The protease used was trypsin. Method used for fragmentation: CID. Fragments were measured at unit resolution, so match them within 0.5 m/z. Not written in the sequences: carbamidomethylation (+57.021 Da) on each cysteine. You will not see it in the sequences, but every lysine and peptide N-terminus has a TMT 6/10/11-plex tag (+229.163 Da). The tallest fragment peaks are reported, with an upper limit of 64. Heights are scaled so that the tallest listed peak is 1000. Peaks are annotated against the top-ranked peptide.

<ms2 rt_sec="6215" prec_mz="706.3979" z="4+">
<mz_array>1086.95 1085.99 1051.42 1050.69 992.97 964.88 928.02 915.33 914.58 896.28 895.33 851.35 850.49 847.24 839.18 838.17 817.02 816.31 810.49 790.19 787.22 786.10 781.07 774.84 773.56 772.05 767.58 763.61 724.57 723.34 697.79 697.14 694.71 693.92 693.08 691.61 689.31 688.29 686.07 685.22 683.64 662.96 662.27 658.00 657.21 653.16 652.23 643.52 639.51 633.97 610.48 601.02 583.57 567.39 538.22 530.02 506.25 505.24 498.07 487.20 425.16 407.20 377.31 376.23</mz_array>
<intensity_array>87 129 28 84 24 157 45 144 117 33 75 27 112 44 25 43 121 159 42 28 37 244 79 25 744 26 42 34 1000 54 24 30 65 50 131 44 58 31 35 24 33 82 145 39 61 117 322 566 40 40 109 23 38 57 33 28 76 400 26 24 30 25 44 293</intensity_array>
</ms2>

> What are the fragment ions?
| m/z | ion |
|---|---|
| 376.23 | y1 |
| 377.31 | y1 M+1 |
| 487.20 | y2-H2O |
| 505.24 | y2 |
| 506.25 | y2 M+1 |
| 652.23 | y3 |
| 653.16 | y3 M+1 |
| 693.08 | b9^2 |
| 723.34 | y4 |
| 786.10 | b10^2 |
| 850.49 | b11^2 |
| 895.33 | y6 |
| 896.28 | y6 M+1 |
| 915.33 | b12^2 |
| 964.88 | b13^2 |
| 992.97 | b14^2 |
| 1050.69 | b15^2 |
| 1085.99 | b16^2 |

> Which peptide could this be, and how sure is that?
ILKPNFAAAWEEVGDAFEK
How sure: 0.99

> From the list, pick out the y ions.
y1, y2, y3, y4 and y6.